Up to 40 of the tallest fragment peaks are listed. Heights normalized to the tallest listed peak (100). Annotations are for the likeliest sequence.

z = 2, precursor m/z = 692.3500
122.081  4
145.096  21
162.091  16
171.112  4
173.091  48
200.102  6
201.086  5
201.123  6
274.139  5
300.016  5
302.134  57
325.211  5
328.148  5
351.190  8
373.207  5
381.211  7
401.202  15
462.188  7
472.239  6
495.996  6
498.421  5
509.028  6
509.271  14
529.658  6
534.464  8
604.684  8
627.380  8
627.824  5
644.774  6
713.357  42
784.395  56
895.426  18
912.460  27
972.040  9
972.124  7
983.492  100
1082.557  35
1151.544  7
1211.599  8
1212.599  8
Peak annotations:
145.096 a2
171.112 VA internal
173.091 b2
200.102 AQ internal
201.086 AE internal
274.139 a3
302.134 b3
373.207 a4
381.211 y3
401.202 b4
472.239 b5
509.271 y4
713.357 y6
784.395 y7
895.426 y8-NH3
912.460 y8
983.492 y9
1082.557 y10
1211.599 y11
1212.599 y11 isotope
Peptide candidates: {"TAEVAQAGFQSFK": 0.99}
Modified residues: none; Formula: C62H94N16O20; Error: +1.7 ppm; Bond coverage: 8 of 12; From protein: Leucine-rich repeat protein (SS50377_10364, V6LWY7); Organism: Spironucleus salmonicida; Order not fixed by the main ion series: T1-A2, G8-F9, S11-K13

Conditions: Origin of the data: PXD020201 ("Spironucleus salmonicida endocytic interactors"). The sample was taken from Spironucleus salmonicida. Sample conditions: extract: native anti-HA co-immunoprecipitation eluate. Digestion was done with trypsin. What were the spectra measured on? Orbitrap Fusion Lumos.